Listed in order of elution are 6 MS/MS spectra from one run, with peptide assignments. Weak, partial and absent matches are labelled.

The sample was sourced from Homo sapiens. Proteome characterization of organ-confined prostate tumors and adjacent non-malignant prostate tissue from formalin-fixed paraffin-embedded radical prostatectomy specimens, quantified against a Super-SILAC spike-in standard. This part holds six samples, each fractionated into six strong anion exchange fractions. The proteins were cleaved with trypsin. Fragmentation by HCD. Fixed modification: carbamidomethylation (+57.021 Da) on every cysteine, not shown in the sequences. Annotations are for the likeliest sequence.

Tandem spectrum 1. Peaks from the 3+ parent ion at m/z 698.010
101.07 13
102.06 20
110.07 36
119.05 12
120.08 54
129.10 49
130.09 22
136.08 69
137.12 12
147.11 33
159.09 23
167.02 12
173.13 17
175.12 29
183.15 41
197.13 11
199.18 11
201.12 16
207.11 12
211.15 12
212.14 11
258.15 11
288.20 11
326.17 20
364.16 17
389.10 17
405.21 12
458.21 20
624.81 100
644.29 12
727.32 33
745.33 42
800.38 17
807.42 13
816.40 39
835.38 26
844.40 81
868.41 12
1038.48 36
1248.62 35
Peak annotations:
- y1+, 147.11
- y8+, 1038.48
- y10+, 1248.62
- y10++, 624.81
- b3+, 458.21
- b6+, 745.33
- b7+, 844.40
- y1-H2O+, 129.10
- y1-NH3+, 130.09
- y2-H2O+, 258.15
- b6-H2O+, 727.32
- b6-H2O++, 364.16
- a7+, 816.40
- internal TV-CO, 173.13
- internal PI-CO, 183.15
- internal VP, 197.13
- internal TV, 201.12
- internal PI, 211.15
- internal PID, 326.17
- Imm-Q, 101.07
- Imm-E, 102.06
- Imm-F, 120.08
- Imm-W, 159.09
Likeliest peptide: WRN(+0.98)GETVPIDEQFDKEK
Confidence: 90%
Explained intensity: 70%; Cleavages seen: 5 of 16; Organism: Homo sapiens; Observed mass: 2091.008 Da; Residues whose order the peaks leave open: W1-N3, G4-T6, P8-I9, D10-E16

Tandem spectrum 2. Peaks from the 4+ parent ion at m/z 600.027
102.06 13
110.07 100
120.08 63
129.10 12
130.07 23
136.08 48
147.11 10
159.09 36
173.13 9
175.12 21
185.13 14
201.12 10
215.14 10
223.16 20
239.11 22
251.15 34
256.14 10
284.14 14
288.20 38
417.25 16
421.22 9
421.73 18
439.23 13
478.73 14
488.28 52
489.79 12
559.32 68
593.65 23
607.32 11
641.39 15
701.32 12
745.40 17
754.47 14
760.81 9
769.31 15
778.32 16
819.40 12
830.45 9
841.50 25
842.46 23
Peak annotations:
- y1+, 175.12
- y2+, 288.20
- y3+, 417.25
- y4+, 488.28
- y5+, 559.32
- y6+, 745.40
- y7+, 842.46
- y7++, 421.73
- b2+, 239.11
- b4+, 439.23
- b6+, 701.32
- b14++, 778.32
- b4-H2O+, 421.22
- b14-H2O++, 769.31
- internal TV-CO, 173.13
- internal TV, 201.12
- internal PW-CO, 256.14
- internal PW, 284.14
- Imm-E, 102.06
- Imm-H, 110.07
- Imm-F, 120.08
- Imm-W, 159.09
Likeliest peptide: HTTVFDNTN(+0.98)GHNSEPWAAELR
Confidence: 75%
Other possibilities: HTTVFDNTNGHN(+0.98)SEPWAAELR - 10%; HTTVFDN(+0.98)TNGHNSEPWAAELR - 10%
The doubt is over which residue is modified.
Organism: Homo sapiens; Observed mass: 2396.079 Da

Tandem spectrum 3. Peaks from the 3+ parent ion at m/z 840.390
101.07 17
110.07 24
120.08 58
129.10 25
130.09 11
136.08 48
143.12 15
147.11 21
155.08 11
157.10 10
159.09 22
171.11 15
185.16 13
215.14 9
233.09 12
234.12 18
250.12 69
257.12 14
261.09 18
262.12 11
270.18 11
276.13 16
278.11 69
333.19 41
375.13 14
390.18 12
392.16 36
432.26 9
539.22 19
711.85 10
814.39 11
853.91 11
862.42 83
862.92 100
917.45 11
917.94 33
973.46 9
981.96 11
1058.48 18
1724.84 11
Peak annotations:
- y1+, 147.11
- y2+, 333.19
- y3+, 432.26
- y13++, 711.85
- y16++, 862.42
- b2+, 278.11
- b3+, 392.16
- b4+, 539.22
- y1-H2O+, 129.10
- y1-NH3+, 130.09
- y16-NH3++, 853.91
- y17-H2O++, 917.45
- y17-NH3++, 917.94
- y18-NH3++, 981.96
- b2-NH3+, 261.09
- b3-NH3+, 375.13
- a2+, 250.12
- internal PG, 155.08
- internal NF-CO, 234.12
- internal QQ, 257.12
- internal NF, 262.12
- internal FQ, 276.13
- internal NFQ, 390.18
- Imm-Q, 101.07
- Imm-H, 110.07
- Imm-F, 120.08
- Imm-Y, 136.08
- Imm-W, 159.09
- y16++ isotope, 862.92
Likeliest peptide: NYNFQQPGFTSGTGHFTAMVWK with an M+1 precursor
Confidence: 65%
Other possibilities: NYNFQQ(+0.98)PGFTSGTGHFTAMVWK - 10%; NYNFQ(+0.98)QPGFTSGTGHFTAMVWK - 10%
Organism: Homo sapiens; Observed mass: 2518.148 Da (M+1 peak)

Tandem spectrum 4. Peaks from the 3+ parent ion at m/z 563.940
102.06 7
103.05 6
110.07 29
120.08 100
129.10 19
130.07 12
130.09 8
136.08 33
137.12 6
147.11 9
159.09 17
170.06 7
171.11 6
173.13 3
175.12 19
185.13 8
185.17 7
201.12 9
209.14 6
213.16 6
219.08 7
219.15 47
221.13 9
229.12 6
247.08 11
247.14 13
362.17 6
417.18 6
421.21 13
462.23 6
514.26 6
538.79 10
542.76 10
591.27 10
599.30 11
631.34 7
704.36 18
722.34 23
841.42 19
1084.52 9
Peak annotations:
- y1+, 175.12
- y4+, 462.23
- y5+, 591.27
- y6+, 704.36
- y7+, 841.42
- y7++, 421.21
- y9+, 1084.52
- y9++, 542.76
- y10++, 599.30
- y12++, 722.34
- b2+, 247.14
- b3+, 362.17
- a2+, 219.15
- internal LG, 171.11
- internal DM-CO, 219.08
- internal DM, 247.08
- internal DMLG, 417.18
- Imm-E, 102.06
- Imm-H, 110.07
- Imm-F, 120.08
- Imm-W, 159.09
Likeliest peptide: FVDMLGWHLETADR
Confidence: 99%
Explained intensity: 69%; Cleavages seen: 9 of 13; Organism: Homo sapiens; Observed mass: 1688.798 Da; Residues whose order the peaks leave open: F1-V2, G6-W7, T11-D13

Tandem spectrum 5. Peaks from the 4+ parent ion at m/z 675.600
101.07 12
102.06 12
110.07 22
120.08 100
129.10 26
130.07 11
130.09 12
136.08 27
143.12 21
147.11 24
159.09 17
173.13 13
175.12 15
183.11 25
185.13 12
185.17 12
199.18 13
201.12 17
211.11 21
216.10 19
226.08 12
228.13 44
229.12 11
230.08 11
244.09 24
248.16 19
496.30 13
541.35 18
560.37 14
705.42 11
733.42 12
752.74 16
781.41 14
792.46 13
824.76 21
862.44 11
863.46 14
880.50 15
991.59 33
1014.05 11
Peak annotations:
- y1+, 147.11
- y2+, 248.16
- y5+, 560.37
- y9+, 991.59
- y9++, 496.30
- y17++, 1014.05
- y19+++, 752.74
- y21+++, 824.76
- b2+, 228.13
- y1-H2O+, 129.10
- y1-NH3+, 130.09
- b2-NH3+, 211.11
- internal AI, 185.13
- internal NE-CO, 216.10
- internal NE-H2O, 226.08
- internal NE, 244.09
- Imm-Q, 101.07
- Imm-E, 102.06
- Imm-H, 110.07
- Imm-F, 120.08
- Imm-W, 159.09
Likeliest peptide: INESTQN(+0.98)WHQLENIGNFIKAITK
Confidence: 40%
Other possibilities: INESTQNWHQLEN(+0.98)IGNFIKAITK - 30%; INESTQNWHQ(+0.98)LENIGNFIKAITK - 15%; something unlisted - 15%
The doubt is over which residue is modified.
Organism: Homo sapiens; Observed mass: 2698.371 Da

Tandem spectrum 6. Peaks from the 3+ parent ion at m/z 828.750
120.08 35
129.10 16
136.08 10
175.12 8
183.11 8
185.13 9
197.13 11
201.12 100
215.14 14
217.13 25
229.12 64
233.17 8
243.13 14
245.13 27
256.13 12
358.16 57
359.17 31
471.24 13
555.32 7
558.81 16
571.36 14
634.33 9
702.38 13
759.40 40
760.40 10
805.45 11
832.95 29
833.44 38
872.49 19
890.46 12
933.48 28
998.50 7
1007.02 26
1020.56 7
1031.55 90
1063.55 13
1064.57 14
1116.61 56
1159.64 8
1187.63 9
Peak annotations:
- y1+, 175.12
- y5+, 571.36
- y7+, 805.45
- y9+, 1031.55
- y10+, 1159.64
- y14++, 832.95
- y16++, 933.48
- y17++, 1007.02
- y18++, 1063.55
- b2+, 229.12
- b3+, 358.16
- b4+, 471.24
- y17-NH3++, 998.50
- a2+, 201.12
- internal LE-CO, 215.14
- internal PF-CO, 217.13
- internal LE, 243.13
- internal PF, 245.13
- internal NPF, 359.17
- internal PFNFK, 634.33
- Imm-F, 120.08
- Imm-Y, 136.08
- y14++ isotope, 833.44
Likeliest peptide: DLELFSNPFNFKPEYAPISVR with an M+1 precursor
Confidence: 85%
Other possibilities: something unlisted - 15%
Explained intensity: 71%; Cleavages seen: 10 of 20; Organism: Homo sapiens; Observed mass: 2483.228 Da (M+1 peak); Residues whose order the peaks leave open: D1-L2, S6-N7, P8-F11, P13-E14, Y15-A16, P17-V20